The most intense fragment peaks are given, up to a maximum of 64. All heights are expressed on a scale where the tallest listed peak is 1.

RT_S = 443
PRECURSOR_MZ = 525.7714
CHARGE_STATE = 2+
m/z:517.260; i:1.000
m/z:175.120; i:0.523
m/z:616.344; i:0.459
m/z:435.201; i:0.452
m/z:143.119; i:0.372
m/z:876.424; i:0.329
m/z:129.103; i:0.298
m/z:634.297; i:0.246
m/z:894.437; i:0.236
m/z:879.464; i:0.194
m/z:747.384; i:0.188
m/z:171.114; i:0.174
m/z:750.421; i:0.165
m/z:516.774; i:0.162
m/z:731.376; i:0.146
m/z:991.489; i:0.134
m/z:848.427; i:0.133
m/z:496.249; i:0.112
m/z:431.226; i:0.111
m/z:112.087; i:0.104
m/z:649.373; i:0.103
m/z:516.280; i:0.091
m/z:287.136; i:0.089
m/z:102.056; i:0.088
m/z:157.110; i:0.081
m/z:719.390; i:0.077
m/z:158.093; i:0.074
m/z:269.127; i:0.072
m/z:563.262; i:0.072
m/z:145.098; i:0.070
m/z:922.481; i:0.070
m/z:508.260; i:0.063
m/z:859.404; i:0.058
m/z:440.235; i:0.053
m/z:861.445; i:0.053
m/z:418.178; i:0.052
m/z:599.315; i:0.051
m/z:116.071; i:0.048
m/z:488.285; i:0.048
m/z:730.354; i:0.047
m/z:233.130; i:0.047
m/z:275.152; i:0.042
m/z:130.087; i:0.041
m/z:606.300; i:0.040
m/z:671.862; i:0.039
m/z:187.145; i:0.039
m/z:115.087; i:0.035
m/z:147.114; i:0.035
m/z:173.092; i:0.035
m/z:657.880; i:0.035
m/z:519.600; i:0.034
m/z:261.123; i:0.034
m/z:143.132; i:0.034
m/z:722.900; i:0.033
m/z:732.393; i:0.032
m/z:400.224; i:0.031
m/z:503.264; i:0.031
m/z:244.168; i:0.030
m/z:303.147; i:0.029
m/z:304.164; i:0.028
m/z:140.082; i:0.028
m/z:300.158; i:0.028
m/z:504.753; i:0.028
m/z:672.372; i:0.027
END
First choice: RYDQAIER, confident, 99%
Monoisotopic mass: 1049.5254 Da | Precursor error: +2.7 ppm | Share of listed intensity explained: 61% | Cleavages seen: 7 of 7 | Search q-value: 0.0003 | Source protein: Glucosamine-6-phosphate deaminase (nagB, A0A8S0W452) | Observed mass: 1049.528 Da | Residues the ladder does not order: none
Ion assignments: 102.056 immonium E | 112.087 immonium R-17 | 157.110 y1-18 | 158.093 y1-17 | 175.120 y1 | 287.136 y2-17 | 303.147 b2-17 | 304.164 y2 | 400.224 y3-17 | 418.178 b3-17 | 435.201 b3 | 488.285 y4 | 517.260 prec-17^2+ | 563.262 b4 | 599.315 y5-17 | 606.300 a5 | 616.344 y5 | 634.297 b5 | 719.390 a6 | 730.354 b6-17 | 731.376 y6 | 747.384 b6 | 848.427 a7 | 859.404 b7-17 | 876.424 b7 | 894.437 y7

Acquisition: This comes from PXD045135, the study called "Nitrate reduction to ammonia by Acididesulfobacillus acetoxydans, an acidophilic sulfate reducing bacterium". The biological source of the sample is Acididesulfobacillus acetoxydans. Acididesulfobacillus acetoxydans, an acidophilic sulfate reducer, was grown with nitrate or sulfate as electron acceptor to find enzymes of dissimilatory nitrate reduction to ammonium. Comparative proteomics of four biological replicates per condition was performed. Proteins were digested with trypsin. The instrument was Orbitrap Exploris 480, and the fragmentation method was HCD.